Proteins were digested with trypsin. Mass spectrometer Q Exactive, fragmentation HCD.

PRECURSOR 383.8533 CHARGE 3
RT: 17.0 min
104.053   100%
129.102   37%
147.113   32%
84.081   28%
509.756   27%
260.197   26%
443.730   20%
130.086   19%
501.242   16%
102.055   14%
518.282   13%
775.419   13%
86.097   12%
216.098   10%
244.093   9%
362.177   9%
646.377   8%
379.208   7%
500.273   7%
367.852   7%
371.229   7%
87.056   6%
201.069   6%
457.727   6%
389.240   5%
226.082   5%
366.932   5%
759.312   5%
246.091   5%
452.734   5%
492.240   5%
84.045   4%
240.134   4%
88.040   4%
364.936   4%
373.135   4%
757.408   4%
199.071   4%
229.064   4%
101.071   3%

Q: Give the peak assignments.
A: y_1 (147.11), y_2 (260.20), y_3 (389.24), y_4 (518.28), y_5 (646.38), y_6 (775.42), y_7^2+ (452.73), y_8^2+ (509.76), b_2 (246.09), y_1-H2O (129.10), y_1-NH3 (130.09), y_3-H2O (371.23), y_4-H2O (500.27), y_6-H2O (757.41), y_6-H2O^2+ (379.21), y_7-H2O^2+ (443.73), y_8-NH3^2+ (501.24), b_2-NH3 (229.06), NE-CO internal (216.10), NE-H2O internal (226.08), NE internal (244.09), NEE internal (373.14), Imm-E-H2O (84.05), Imm-K-NH3 (84.08), Imm-L/I (86.10), Imm-N (87.06), Imm-E (102.06), Imm-M (104.05)

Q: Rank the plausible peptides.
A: MNEEKEELK
ID confidence: confident, 99%

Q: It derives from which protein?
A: TNFAIP3-interacting protein 1 (TNIP1, Q15025), residues 483 to 491.